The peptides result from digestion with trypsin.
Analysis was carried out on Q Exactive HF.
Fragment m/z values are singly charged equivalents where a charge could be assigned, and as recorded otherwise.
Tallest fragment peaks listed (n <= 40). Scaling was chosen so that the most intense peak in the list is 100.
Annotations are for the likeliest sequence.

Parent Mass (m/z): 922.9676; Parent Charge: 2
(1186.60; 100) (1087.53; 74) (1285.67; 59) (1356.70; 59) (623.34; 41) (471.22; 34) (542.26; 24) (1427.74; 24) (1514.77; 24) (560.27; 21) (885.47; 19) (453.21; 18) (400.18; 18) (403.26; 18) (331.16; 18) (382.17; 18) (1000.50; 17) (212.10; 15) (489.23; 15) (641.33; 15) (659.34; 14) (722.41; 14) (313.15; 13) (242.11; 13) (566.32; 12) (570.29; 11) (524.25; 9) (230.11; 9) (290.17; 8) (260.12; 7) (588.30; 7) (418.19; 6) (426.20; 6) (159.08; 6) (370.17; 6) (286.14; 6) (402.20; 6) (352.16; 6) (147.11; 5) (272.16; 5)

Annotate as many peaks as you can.
147.11 -> y1; 159.08 -> b2; 212.10 -> b3-H2O; 230.11 -> b3; 242.11 -> int(SAT-H2O); 260.12 -> int(SAT); 272.16 -> y2-H2O; 290.17 -> y2; 313.15 -> b4-H2O; 331.16 -> b4; 400.18 -> b5-H2O; 403.26 -> y3; 418.19 -> b5; 471.22 -> b6-H2O; 489.23 -> b6; 542.26 -> b7-H2O; 560.27 -> b7; 566.32 -> y4; 623.34 -> y5; 641.33 -> b8-H2O; 659.34 -> b8; 722.41 -> y6; 885.47 -> y7; 1000.50 -> y8; 1087.53 -> y9; 1186.60 -> y10; 1285.67 -> y11; 1356.70 -> y12; 1427.74 -> y13; 1514.77 -> y14

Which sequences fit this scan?
ASATSAAVVSDYVGYLE[+14.0157]K (0.90)

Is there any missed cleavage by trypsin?
No.

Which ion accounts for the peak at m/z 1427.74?
Peak m/z 1427.74 -> y13: the last 13 residues (AAVVSDYVGYLEK), charge 1+.